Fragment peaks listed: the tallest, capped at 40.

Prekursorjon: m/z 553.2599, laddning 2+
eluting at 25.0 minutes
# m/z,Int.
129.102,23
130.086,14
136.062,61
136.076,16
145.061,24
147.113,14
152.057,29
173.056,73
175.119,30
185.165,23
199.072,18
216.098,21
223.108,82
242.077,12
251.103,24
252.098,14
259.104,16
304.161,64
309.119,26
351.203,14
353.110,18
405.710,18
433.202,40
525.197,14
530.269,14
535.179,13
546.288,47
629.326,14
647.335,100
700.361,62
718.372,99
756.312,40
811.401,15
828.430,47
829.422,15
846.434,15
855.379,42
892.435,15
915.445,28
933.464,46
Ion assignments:
ion	m/z
y1 +R	175.119
y2 +E	304.161
y3 +E	433.202
y4 +L	546.288
y5 +T	647.335
y6 +A	718.372
y7 +Q	846.434
y8 +S	933.464
b1 +(carb)-E	173.056
y5-H2O	629.326
y6-H2O	700.361
y8-H2O	915.445
b2-H2O	242.077
a1	145.061
int(SQ)	216.098
Potential peptides:
#1 (carb)-ESQATLEER (prob. 0.99)
Error: +0.5 ppm
Backbone bonds with an ion: 8 of 8
From protein: Protein O-GlcNAcase (OGA, O60502)
Protein positions: 5-13
Taxon: Homo sapiens
Residues whose order the peaks leave open: none

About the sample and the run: The sample is from Homo sapiens. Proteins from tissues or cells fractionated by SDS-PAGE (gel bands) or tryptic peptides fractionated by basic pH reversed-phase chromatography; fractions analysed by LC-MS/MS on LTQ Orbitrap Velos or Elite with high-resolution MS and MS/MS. Experimental condition: clinical group: histologically normal; time: adult; material: CD4+ T cells; extract: basic reversed-phase peptide fractionation; method: basic reversed-phase fractionation, LTQ Orbitrap Elite; fraction: 13. Proteolysis was carried out with trypsin. Fragmented using HCD.